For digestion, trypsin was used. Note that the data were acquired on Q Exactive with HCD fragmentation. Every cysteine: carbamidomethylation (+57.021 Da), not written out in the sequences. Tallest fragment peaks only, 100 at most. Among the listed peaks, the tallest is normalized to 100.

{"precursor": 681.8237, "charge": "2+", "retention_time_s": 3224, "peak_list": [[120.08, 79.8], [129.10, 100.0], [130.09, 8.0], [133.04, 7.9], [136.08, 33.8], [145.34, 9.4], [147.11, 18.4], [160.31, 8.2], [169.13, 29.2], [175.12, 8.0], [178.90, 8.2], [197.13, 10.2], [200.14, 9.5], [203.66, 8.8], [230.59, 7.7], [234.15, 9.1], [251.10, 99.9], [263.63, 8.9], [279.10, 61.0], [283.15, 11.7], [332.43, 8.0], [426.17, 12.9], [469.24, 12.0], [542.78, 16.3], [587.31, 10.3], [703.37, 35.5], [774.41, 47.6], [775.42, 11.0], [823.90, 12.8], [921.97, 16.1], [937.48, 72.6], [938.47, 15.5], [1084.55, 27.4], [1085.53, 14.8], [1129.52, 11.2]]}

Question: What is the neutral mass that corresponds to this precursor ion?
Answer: Neutral mass: 1361.633 Da; formula: (m/z − 1.00728) × 2.

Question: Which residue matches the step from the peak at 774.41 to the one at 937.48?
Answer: The peaks are 163.07 apart, matching tyrosine (Y) with residue mass 163.06.

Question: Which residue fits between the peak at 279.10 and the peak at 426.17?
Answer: That is a gap of 147.07, so it matches phenylalanine (F) (residue mass 147.07).

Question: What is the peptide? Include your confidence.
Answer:
- DYFYASRPESK (very strong)

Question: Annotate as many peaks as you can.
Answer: 147.11 = y1+, 234.15 = y2+, 703.37 = y6+, 774.41 = y7+, 937.48 = y8+, 469.24 = y8++, 1084.55 = y9+, 542.78 = y9++, 279.10 = b2+, 426.17 = b3+, 129.10 = y1-H2O+, 130.09 = y1-NH3+, 251.10 = a2+, 120.08 = Imm-F, 136.08 = Imm-Y

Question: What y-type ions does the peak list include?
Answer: y1, y2, y6, y7, y8 and y9.